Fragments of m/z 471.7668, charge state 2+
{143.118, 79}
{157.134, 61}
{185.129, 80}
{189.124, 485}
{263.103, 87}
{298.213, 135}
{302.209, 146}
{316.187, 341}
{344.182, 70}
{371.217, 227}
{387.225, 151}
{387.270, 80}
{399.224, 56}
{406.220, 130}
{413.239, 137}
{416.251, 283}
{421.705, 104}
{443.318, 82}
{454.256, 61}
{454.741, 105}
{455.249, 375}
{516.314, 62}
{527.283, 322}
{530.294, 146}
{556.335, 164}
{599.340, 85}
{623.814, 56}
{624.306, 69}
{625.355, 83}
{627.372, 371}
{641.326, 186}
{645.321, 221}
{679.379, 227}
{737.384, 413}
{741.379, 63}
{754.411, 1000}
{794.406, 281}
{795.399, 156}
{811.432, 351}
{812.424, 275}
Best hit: ALLDNNIGL - near certain
Theoretical neutral mass: 941.5182 Da
Precursor mass error: +0.9 ppm
Protein match: Clustered mitochondria protein homolog (CLUH, O75153)
Residues the ladder does not order: A1-L2
Fragment assignments: 157.134 [a2]; 185.129 [b2]; 189.124 [y2]; 298.213 [b3]; 302.209 [y3]; 399.224 [y4-NH3]; 413.239 [b4]; 416.251 [y4]; 527.283 [b5]; 530.294 [y5]; 624.306 [b6-NH3]; 641.326 [b6]; 645.321 [y6]; 737.384 [b7-NH3]; 741.379 [y7-NH3]; 754.411 [b7]; 794.406 [b8-NH3]; 811.432 [b8]

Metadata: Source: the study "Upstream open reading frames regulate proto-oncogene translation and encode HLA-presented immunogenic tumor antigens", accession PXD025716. Source organism: Homo sapiens. Sample conditions: material: CD34-enriched hematopoietic progenitor cells from mobilized blood; clinical group: benign (no hematological malignancy); extract: HLA class I peptides (W6/32 immunoaffinity); method: nano-LC-MS/MS, Orbitrap Fusion Lumos, CID, positive. These are peptides measured without any protease digest. For these spectra the fragmentation method was CID.